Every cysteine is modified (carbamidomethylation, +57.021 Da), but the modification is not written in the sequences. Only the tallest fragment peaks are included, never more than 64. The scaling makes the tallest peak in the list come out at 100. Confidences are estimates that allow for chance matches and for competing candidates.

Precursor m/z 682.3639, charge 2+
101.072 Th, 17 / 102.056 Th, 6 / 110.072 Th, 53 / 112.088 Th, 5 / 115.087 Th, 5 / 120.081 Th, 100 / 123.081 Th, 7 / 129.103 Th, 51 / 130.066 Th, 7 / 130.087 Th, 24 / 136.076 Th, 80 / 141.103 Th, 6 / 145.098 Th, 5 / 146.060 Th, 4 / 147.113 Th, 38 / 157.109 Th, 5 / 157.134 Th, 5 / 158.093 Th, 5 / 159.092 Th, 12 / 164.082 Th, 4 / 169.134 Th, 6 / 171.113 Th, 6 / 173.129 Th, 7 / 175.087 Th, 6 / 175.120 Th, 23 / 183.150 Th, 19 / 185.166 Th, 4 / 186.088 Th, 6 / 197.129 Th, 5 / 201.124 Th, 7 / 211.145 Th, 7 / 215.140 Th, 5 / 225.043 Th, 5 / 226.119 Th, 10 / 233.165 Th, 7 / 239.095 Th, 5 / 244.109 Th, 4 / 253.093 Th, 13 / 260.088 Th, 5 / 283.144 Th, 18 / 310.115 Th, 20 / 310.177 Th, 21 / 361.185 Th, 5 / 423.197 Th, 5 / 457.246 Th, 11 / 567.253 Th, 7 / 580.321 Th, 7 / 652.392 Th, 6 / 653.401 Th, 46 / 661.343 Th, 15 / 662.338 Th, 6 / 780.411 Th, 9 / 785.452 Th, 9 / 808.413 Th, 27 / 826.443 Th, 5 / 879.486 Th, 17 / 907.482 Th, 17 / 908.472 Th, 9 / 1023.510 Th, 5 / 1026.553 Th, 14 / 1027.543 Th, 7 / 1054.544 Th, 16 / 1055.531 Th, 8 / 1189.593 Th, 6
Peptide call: RQYVNFVFYK
Probability: 0.99
Mods: none
Chemical formula: C67H94N16O15
Bond coverage: 5 of 9
Taxon: Nitrospira moscoviensis
Order not fixed by the main ion series: R1-N5
Peak identities: 147.11 (y1 +K); 310.18 (y2 +Y); 457.25 (y3 +F); 661.34 (b5); 808.41 (b6 +F); 907.48 (b7 +V); 1054.54 (b8 +F); 129.10 (y1-H2O); 130.09 (y1-NH3); 879.49 (a7); 1026.55 (a8); 361.19 (VNF internal); 101.07 (Q immonium); 112.09 (R-NH3 immonium); 120.08 (F immonium); 136.08 (Y immonium)

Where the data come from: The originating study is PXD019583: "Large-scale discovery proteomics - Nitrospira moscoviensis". The sample was sourced from Nitrospira moscoviensis. Conditions of this sample: strain: M-1; genome: NZ_CP011801.1; material: cells; medium: NOB mineral salts medium with nitrite; setting: membrane bioreactor, steady state; extract: membrane protein fraction (DDM solubilised). The protease here was trypsin. Mass spectrometer: Q Exactive.